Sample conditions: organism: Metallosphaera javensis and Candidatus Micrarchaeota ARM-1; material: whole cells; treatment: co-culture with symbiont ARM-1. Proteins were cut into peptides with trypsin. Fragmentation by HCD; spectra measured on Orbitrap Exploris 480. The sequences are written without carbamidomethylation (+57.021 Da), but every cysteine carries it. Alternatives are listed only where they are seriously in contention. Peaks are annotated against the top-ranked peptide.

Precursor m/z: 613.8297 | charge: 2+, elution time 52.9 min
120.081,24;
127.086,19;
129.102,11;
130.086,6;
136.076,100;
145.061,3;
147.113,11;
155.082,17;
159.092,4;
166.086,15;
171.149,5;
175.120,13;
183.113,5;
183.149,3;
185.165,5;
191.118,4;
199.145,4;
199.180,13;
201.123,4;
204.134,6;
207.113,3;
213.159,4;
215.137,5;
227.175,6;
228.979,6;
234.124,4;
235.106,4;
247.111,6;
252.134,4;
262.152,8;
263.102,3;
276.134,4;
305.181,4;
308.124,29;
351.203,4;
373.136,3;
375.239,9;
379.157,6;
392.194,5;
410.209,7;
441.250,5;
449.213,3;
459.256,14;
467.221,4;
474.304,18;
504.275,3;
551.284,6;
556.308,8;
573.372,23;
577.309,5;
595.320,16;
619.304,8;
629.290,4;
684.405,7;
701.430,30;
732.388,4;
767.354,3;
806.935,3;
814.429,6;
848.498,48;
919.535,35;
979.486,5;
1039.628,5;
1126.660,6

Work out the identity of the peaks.
y1 +R 175.120; y2 +S 262.152; y3 +L 375.239; y4 +V 474.304; y5 +V 573.372; y6 +Q 701.430; y7 +F 848.498; y8 +A 919.535; b2 +SG 145.061; b3 +Y 308.124; b4 +A 379.157; y6-NH3 684.405; int(VV-CO) 171.149; int(LS-H2O) 183.113; int(VL-CO) 185.165; int(VV) 199.145; int(LS) 201.123; int(YA-CO) 207.113; int(VL) 213.159; int(YA) 235.106; int(FQ) 276.134; imm. F 120.081; imm. Y 136.076

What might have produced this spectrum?
- SGYAFQVVLSR, confident, 99%

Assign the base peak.
You are looking at imm. Y at m/z 136.076, which corresponds to the immonium ion of tyrosine.

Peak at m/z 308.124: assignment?
The peak at m/z 308.124 comes from b3, that is, the first 3 residues (SGY), charge 1+.